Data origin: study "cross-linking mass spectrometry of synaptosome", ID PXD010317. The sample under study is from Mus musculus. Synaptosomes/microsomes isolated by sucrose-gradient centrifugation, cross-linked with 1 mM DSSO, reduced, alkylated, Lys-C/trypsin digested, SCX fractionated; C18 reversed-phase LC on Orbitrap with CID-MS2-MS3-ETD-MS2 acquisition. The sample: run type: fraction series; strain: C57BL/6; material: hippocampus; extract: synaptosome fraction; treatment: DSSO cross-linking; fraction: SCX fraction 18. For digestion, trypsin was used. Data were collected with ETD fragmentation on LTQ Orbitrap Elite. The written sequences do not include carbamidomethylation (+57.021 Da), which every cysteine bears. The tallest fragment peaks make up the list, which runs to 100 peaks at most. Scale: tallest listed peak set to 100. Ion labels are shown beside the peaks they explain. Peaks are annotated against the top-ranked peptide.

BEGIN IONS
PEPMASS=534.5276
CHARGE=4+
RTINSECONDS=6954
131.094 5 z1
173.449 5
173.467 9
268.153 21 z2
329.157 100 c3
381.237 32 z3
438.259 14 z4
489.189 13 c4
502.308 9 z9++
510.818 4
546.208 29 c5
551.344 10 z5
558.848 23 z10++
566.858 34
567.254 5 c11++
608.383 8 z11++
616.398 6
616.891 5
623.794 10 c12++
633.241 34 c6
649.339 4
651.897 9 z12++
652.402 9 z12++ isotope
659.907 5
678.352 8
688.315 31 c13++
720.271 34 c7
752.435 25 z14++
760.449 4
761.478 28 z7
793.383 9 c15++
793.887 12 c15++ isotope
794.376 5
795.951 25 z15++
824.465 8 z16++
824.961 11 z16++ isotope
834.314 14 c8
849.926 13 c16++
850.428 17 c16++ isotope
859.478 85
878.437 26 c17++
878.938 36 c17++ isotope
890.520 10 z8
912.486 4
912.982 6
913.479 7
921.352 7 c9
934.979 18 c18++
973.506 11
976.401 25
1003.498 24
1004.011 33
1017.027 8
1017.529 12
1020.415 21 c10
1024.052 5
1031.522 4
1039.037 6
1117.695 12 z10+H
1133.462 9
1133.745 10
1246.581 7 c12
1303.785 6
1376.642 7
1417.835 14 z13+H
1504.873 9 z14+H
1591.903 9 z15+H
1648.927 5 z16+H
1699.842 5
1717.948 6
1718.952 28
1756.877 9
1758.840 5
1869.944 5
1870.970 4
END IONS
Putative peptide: SSHCGSSNSVLLELPIGLHK (0.99)
Bonds covered: 16 of 19
Protein match: Rho GTPase-activating protein 35 (Arhgap35, Q91YM2)